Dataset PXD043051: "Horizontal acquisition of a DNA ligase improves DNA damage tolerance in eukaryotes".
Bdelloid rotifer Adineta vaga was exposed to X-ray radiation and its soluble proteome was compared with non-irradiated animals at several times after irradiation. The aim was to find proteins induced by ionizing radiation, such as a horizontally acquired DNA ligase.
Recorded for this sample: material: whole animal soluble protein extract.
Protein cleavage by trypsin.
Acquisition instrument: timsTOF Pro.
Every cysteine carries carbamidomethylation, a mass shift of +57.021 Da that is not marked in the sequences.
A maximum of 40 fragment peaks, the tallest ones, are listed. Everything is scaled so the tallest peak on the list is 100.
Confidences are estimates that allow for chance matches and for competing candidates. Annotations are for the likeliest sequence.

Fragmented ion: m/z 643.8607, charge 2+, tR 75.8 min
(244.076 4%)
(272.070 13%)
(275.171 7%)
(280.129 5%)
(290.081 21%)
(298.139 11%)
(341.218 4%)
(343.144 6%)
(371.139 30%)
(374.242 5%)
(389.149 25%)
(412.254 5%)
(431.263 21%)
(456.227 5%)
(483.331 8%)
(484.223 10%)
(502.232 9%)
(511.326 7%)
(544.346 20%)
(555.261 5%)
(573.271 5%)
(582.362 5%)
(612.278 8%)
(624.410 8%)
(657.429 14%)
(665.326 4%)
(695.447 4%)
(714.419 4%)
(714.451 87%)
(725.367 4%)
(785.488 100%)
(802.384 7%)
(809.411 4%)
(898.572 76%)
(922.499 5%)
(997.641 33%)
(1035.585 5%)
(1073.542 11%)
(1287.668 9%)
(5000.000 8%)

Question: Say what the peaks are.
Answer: 275.171 is y3 +AGK, 374.242 is y4 +V, 431.263 is y5 +G, 544.346 is y6 +L, 657.429 is y7 +L, 714.451 is y8 +G, 785.488 is y9 +A, 898.572 is y10 +L, 997.641 is y11 +V, 290.081 is b2 +EC, 389.149 is b3 +V, 502.232 is b4 +L, 573.271 is b5 +A, 272.070 is b2-H2O, 371.139 is b3-H2O, 484.223 is b4-H2O, 555.261 is b5-H2O, 612.278 is b6-H2O, 725.367 is b7-H2O, 341.218 is internal VLAG

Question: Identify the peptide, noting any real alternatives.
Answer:
1. ECVLAGLLGVAGK	high

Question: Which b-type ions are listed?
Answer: b2, b3, b4 and b5.

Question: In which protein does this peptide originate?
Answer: DUF4200 domain-containing protein (XAT740_LOCUS7468, A0A813YV36, Adineta ricciae), residues 16 to 28; the same sequence is also encoded elsewhere (other genes: 9).

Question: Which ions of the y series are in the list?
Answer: y3, y4, y5, y6, y7, y8, y9, y10 and y11.